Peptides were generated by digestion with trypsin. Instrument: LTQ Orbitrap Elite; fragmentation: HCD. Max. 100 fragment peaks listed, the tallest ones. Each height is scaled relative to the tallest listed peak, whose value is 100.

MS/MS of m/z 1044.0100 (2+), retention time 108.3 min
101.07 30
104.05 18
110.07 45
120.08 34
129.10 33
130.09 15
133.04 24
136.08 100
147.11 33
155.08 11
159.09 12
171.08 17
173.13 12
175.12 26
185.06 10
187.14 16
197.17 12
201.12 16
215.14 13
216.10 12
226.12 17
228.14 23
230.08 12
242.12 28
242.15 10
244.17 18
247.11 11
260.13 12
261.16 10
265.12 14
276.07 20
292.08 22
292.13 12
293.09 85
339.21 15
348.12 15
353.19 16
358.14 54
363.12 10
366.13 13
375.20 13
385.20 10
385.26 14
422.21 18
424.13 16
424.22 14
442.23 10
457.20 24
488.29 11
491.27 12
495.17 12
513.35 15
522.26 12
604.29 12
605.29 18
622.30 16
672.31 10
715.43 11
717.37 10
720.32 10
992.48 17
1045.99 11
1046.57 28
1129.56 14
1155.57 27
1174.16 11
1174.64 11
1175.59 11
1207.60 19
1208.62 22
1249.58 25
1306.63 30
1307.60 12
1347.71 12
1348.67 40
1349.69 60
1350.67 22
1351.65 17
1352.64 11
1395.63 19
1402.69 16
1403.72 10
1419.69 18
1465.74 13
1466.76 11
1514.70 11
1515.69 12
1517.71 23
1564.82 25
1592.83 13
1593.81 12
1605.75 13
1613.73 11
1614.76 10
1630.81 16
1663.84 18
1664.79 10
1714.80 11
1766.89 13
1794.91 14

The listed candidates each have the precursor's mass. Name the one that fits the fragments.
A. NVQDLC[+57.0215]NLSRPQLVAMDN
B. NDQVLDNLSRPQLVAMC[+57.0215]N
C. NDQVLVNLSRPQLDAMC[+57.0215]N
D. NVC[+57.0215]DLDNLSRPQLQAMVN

B, which is NDQVLDNLSRPQLVAMC[+57.0215]N.

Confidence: very strong
Peak assignments:
101.07 immonium Q
104.05 immonium M
133.04 immonium C(cam)
230.08 b2
276.07 y2-NH3
293.09 y2
358.14 b3
424.13 y3
457.20 b4
495.17 y4
1155.57 b10
1175.59 y10
1402.69 y12
1517.71 y13
1592.83 b14
1630.81 y14
1794.91 b16